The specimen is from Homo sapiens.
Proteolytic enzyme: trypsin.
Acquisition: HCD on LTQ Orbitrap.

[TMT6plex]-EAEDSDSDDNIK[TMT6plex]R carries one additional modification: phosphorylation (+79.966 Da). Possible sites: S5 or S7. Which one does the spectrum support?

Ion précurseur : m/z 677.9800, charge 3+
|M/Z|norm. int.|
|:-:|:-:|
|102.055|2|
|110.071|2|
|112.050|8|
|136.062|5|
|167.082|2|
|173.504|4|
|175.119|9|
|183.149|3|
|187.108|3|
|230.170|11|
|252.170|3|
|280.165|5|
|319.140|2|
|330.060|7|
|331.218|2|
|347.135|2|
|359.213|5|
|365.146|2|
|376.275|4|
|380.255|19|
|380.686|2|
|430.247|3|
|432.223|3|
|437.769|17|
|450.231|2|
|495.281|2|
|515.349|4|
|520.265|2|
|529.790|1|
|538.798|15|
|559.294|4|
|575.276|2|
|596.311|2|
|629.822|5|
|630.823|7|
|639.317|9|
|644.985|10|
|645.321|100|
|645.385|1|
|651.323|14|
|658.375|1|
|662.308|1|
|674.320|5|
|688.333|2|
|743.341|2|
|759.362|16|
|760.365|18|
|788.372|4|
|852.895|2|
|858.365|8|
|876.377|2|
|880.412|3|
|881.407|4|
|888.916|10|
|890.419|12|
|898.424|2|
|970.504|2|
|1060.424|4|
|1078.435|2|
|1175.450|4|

Agreement with y7²⁺ at 538.798 and y8²⁺ at 596.311 is found for S5 but not for S7. Answer: S5 ([TMT6plex]-EAEDS[Phospho]DSDDNIK[TMT6plex]R).

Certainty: 85%
Alternative assignments: [TMT6plex]-EAEDSDS[Phospho]DDNIK[TMT6plex]R - 15%
Labelled peaks for the leading candidate:
175.119,y1
380.255,y4²⁺
437.769,y5²⁺
495.281,y6²⁺
538.798,y7²⁺
596.311,y8²⁺
359.213,b1
430.247,b2
559.294,b3
674.320,b4
515.349,y2-NH3
529.790,y7-H2O²⁺
630.823,y9-H3PO4²⁺
688.333,y10-H3PO4²⁺
788.372,y12-H3PO4²⁺
743.341,b5-H3PO4
858.365,b6-H3PO4
1060.424,b8-H3PO4
1175.450,b9-H3PO4
331.218,a1
645.321,precursor-H3PO4³⁺
102.055,E immonium
230.170,whole tag